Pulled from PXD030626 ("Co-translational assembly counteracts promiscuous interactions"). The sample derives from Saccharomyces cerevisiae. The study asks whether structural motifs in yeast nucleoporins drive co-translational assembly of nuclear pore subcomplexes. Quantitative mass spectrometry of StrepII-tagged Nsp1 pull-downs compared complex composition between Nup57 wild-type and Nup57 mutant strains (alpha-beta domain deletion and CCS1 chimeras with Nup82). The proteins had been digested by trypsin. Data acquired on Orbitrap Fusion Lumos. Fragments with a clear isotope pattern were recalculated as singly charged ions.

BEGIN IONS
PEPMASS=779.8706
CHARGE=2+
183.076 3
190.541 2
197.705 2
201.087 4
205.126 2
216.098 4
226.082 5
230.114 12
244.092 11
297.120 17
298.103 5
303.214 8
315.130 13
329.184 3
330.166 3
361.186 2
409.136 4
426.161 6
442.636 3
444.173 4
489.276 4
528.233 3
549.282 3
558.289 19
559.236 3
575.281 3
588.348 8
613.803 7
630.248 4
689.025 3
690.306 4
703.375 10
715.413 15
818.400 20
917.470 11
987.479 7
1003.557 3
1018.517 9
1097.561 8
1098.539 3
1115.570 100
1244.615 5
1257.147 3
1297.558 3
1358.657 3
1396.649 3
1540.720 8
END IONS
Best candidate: EANEPTVDDVADRK (99%)
Molecular formula: C63H103N19O27; Theoretical neutral mass: 1557.7271 Da; Precursor mass error: -0.3 ppm; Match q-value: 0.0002; Source protein: Uncharacterized protein YPR148C (YPR148C, Q06523); Measured neutral mass: 1557.727 Da; Order taken from the database: E1-A2, A11-D12, R13-K14
What each peak is:
ion	m/z
y2	303.21
y4	489.28
y5	588.35
y6	703.38
y7	818.40
y8	917.47
y9	1018.52
y10	1115.57
y10(2+)	558.29
y11	1244.62
y12	1358.66
b2	201.09
b3	315.13
b4	444.17
y10-H2O	1097.56
y10-NH3	1098.54
y10-H2O(2+)	549.28
y11-H2O(2+)	613.80
b2-H2O	183.08
b3-H2O	297.12
b3-NH3	298.10
b4-H2O	426.16
internal NE-CO	216.10
internal NE-H2O	226.08
internal NE	244.09
internal PTVDD	528.23